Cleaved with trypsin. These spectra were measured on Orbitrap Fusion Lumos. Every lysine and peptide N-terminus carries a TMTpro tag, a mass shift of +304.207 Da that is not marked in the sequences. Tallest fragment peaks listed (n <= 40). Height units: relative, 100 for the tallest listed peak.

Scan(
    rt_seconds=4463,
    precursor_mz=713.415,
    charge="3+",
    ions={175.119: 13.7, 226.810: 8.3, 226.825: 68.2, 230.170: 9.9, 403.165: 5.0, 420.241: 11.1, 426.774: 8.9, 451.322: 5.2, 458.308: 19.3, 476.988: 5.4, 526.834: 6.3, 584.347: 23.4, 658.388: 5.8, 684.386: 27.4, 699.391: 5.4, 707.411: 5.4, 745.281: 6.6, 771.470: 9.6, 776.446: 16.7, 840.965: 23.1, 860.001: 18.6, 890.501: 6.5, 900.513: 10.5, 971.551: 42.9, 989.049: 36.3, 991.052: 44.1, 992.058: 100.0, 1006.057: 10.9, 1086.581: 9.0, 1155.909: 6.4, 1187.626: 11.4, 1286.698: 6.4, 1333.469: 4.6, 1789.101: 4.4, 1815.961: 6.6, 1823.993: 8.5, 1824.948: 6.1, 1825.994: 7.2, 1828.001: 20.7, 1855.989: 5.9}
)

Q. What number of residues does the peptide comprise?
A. 14 amino acid residues.

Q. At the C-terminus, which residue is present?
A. The residue is arginine (R).

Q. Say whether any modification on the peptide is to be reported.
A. Yes, the following: deamidation on N1.

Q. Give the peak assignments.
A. 175.119 (y1), 458.308 (y4), 658.388 (y6), 771.470 (y7), 900.513 (y8), 971.551 (y9), 1086.581 (y10), 1187.626 (y11), 1286.698 (y12), 860.001 (y13(2+)), 420.241 (b1), 426.774 (b2(2+)), 526.834 (b4(2+)), 584.347 (b5(2+)), 684.386 (b7(2+)), 776.446 (b9(2+)), 840.965 (b10(2+)), 890.501 (b11(2+)), 707.411 (p-H2O(3+))

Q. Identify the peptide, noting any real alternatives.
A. N(+0.98)KVTDAEIAEVLAR
Est. probability: 99%

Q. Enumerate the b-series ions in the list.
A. b1, b2, b4, b5, b7, b9, b10 and b11.

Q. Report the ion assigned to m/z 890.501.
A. The annotation at m/z 890.501 is b11(2+), which stands for the first 11 residues (NKVTDAEIAEV), charge 2+.